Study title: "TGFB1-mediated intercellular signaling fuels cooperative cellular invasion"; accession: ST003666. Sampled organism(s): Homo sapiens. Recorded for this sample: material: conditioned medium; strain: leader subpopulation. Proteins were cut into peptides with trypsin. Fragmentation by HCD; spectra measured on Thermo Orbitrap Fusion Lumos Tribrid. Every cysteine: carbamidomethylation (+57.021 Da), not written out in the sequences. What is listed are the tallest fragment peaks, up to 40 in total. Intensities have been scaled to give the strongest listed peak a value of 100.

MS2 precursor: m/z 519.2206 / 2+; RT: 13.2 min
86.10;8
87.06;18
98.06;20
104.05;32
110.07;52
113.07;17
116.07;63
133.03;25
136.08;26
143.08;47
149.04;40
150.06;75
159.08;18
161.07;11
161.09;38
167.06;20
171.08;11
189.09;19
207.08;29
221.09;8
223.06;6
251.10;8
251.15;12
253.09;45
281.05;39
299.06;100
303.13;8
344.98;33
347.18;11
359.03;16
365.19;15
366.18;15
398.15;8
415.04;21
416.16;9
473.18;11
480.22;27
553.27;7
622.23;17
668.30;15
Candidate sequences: {"STNLHDYGM": "99%"}
Formula: C43H64N12O16S; Calculated monoisotopic mass: 1036.4284 Da; Precursor mass error: -1.7 ppm; Backbone bonds with an ion: 7 of 8; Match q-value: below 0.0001; From protein: Amyloid-beta precursor protein (APP, P05067); Protein positions: 162-170; Organism: Homo sapiens; Precursor neutral mass: 1036.427 Da; Residues whose order the peaks leave open: S1-T2
Marked peaks: imm. L/I (86.10) | imm. N (87.06) | imm. M (104.05) | imm. H (110.07) | imm. Y (136.08) | y1 (150.06) | a2 (161.09) | b2-18 (171.08) | b2 (189.09) | y2 (207.08) | b3 (303.13) | NLH internal (365.19) | LHD internal (366.18) | HDY internal (416.16) | HDYG internal (473.18) | NLHD internal (480.22) | b5 (553.27) | y5 (622.23) | b6 (668.30)